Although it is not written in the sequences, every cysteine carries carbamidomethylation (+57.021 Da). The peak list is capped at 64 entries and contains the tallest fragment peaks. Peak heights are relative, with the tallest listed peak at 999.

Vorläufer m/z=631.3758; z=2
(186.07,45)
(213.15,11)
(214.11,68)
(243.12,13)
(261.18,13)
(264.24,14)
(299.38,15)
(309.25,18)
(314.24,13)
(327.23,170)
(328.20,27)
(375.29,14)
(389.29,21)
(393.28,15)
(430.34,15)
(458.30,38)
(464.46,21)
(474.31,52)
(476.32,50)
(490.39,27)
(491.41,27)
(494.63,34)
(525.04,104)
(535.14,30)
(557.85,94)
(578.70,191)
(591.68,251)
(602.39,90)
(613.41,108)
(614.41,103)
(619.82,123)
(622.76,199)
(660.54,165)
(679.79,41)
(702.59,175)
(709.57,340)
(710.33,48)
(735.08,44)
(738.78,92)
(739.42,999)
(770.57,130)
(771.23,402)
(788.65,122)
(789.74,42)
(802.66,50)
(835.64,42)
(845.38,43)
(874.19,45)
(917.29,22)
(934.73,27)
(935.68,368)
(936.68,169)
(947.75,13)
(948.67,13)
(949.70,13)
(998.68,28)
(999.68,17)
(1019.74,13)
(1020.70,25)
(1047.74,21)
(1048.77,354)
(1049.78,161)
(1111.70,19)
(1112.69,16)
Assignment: NVIFQPVAELK(+4.03) (0.99)
Chemical formula: C59H92[2H]4N14O16; Theoretical neutral mass: 1260.7380 Da; Error: -0.7 ppm; Bonds covered: 7 of 10; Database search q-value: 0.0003; Species: Homo sapiens; Observed mass: 1260.737 Da
Fragment annotation: {"464.46": "y4", "660.54": "y6", "788.65": "y7", "935.68": "y8", "1048.77": "y9", "525.04": "y9 2+", "214.11": "b2", "327.23": "b3", "474.31": "b4", "602.39": "b5", "998.68": "b9", "1111.70": "b10", "186.07": "a2", "770.57": "y7-H2O or a7", "622.76": "precursor-H2O 2+", "789.74": "y7 M+1", "936.68": "y8 M+1", "999.68": "b9 M+1", "1049.78": "y9 M+1", "1112.69": "b10 M+1"}

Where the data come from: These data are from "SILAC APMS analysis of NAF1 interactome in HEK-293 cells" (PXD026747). Sample organism: Homo sapiens. Conditions of this sample: strain: Flp-In T-REx 293; material: cells; time: 3 h induction. Digestion was done with trypsin. Instrument: LTQ Orbitrap Elite. Fragment masses are of low resolution, good to about 0.5 m/z.